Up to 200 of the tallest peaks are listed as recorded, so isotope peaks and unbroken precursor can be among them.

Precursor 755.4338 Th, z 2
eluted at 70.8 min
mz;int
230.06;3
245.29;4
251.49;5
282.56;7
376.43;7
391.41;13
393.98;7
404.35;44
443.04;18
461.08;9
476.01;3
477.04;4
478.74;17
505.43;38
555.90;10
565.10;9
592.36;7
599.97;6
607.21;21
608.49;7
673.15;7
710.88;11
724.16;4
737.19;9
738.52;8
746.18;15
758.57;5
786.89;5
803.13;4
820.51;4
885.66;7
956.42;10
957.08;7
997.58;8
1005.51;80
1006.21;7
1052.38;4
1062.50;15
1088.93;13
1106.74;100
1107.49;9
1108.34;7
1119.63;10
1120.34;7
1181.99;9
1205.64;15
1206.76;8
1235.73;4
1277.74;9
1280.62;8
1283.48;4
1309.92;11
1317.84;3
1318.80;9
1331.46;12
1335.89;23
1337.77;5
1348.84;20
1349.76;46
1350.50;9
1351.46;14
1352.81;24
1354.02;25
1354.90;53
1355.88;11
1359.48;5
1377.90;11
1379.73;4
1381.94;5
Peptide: (tmtpro)-VTPAIVAYSER
Confidence in the match: confident
PTMs: a TMTpro tag on the N-terminus
Share of listed intensity explained: 36%
Cleavages seen: 5 of 10
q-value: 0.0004
Source protein: Heat shock 70 kDa protein 14 (Hspa14, Q99M31)
Location: 34-44
Protein's organism: Mus musculus
Neutral mass: 1508.853 Da
Matched peaks:
* 376.43 = a1
* 391.41 = y3
* 404.35 = b1
* 505.43 = b2
* 608.49 = y5-NH3
* 758.57 = a5
* 820.51 = y7-NH3
* 885.66 = b6
* 1005.51 = y9
* 1106.74 = y10
* 1119.63 = b8
* 1317.84 = b10-H2O
* 1335.89 = b10

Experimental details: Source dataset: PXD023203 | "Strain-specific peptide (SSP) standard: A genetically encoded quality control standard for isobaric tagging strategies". The sample comes from Mus musculus. Sample conditions: material: liver; mixed channels: liver from 8 mouse strains (129S1/SvImJ, A/J, C57BL/6J, CAST/EiJ, NOD/ShiLtJ, NZO/HlLtJ, PWK/PhJ, WSB/EiJ). The proteins were cleaved with trypsin. Instrument: Orbitrap Eclipse (fragmentation by CID). Fragment masses are of low resolution, good to about 0.5 m/z.